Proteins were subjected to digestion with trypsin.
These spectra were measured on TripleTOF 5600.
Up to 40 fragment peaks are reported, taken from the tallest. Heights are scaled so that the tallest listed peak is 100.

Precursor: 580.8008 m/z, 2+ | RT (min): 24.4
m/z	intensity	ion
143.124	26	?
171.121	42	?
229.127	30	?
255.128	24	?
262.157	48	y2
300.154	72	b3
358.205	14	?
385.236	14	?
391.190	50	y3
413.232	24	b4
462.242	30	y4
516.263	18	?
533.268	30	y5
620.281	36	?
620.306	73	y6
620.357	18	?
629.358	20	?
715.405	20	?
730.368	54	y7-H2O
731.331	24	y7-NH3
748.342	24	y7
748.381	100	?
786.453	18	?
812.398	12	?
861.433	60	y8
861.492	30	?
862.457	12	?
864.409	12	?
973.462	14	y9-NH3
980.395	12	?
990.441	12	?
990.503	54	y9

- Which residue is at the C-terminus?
  It is arginine (R).

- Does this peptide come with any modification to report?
  No, none.

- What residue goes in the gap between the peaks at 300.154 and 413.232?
  A gap of 113.078 fits leucine or isoleucine (L/I), residue mass 113.084.

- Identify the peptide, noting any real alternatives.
  GIELQSAAESR, probability 0.99